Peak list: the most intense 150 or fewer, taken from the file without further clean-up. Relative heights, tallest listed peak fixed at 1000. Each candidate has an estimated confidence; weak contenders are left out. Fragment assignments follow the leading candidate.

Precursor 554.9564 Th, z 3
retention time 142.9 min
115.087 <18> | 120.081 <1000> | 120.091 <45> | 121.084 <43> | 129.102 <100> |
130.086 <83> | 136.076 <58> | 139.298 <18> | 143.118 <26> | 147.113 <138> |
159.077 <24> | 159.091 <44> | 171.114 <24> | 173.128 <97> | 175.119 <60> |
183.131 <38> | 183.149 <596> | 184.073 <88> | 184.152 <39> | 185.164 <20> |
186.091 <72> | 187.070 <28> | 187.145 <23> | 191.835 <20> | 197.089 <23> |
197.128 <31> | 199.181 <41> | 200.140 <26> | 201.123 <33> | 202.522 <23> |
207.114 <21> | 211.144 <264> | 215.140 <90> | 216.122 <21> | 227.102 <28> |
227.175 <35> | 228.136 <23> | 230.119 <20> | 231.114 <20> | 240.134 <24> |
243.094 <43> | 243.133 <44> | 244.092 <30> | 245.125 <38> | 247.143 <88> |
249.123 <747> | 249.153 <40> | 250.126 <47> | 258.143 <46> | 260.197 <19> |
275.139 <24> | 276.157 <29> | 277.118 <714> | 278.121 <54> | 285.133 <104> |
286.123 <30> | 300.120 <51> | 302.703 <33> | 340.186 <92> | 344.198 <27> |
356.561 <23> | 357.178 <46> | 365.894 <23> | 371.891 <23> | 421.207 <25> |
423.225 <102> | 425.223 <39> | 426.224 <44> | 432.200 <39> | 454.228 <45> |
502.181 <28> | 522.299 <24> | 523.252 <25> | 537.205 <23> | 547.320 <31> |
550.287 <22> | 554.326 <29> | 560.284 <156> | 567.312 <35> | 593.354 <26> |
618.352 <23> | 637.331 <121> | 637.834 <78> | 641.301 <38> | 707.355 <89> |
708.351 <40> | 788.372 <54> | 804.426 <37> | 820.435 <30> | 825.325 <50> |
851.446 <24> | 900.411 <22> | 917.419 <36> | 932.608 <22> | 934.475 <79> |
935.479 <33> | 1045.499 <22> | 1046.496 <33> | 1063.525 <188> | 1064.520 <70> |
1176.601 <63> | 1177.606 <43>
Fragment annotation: 120.081 F immonium, 249.123 a2, 277.118 b2, 183.149 int. IP-CO, 211.144 int. IP, 1063.525 y8, 560.284 y4, 147.113 y1, 637.331 y10(2+), 285.133 int. FH, 423.225 y3, 129.102 y1-H2O, 340.186 int. EIP, 215.140 int. EI-CO, 707.355 y5, 130.086 y1-NH3, 934.475 y7, 637.834 y10(2+) iso1, 1064.520 y8 iso1, 1176.601 y9, 278.121 b2 iso1, 250.126 a2 iso1, 357.178 int. IEN, 258.143 y2-H2O, 454.228 int. PIEN, 243.133 int. EI, 121.084 F immonium iso1, 1177.606 y9 iso1, 184.152 int. IP-CO iso1, 425.223 y10(3+), 567.312 int. PIENL, 1046.496 y8-NH3, 935.479 y7 iso1, 244.092 int. EN, 820.435 y6, 276.157 y2, 200.140 int. NL-CO, 523.252 y8-H2O(2+), 228.136 int. NL, 1045.499 y8-H2O
Suggested sequence: FEIPIENLFHFEK - firm
Calculated mass: 1661.8453 Da; Precursor error: +1.2 ppm; Bonds covered: 11 of 12; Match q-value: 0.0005; Source protein: DUF38 domain-containing protein (CELE_F10A3.17, A7LPJ5); Protein positions: 163-175; Protein's organism: Caenorhabditis elegans; Precursor neutral mass: 1661.847 Da

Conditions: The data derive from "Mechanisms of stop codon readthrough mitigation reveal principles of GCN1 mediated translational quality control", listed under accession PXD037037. The study's record names Caenorhabditis elegans and Homo sapiens. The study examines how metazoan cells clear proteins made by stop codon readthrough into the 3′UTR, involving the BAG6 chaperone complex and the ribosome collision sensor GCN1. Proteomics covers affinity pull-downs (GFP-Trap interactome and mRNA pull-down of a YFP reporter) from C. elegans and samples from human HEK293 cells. Digested with trypsin. Peptides were fragmented with HCD and the spectra were recorded on Q Exactive HF.